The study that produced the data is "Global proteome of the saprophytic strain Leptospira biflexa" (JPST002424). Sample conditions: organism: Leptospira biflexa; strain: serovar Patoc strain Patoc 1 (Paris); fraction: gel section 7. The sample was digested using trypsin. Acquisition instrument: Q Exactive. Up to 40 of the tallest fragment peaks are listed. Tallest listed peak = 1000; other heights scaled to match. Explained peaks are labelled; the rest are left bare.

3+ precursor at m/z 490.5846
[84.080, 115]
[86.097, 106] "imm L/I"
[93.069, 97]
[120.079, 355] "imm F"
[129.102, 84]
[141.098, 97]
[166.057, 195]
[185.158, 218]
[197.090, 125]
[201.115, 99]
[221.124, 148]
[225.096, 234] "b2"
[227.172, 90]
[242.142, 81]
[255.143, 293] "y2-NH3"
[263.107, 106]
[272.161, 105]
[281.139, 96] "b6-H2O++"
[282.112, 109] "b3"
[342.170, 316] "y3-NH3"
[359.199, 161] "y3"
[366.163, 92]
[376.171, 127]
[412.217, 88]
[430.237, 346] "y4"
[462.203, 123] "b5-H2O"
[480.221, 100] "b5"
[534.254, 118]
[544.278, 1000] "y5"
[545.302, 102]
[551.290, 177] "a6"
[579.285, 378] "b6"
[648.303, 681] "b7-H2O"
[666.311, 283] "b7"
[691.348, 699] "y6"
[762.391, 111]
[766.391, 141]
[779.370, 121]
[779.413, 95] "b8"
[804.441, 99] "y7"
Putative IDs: {"SHGPTVSIFNASPR": "99%"}
PTMs: none | Formula: C64H100N20O20 | Theoretical neutral mass: 1468.7423 Da | Intensity explained: 70% | Bond coverage: 9 of 13 | Observed mass: 1468.732 Da | Order taken from the database: S1-H2, P4-T5, S12-R14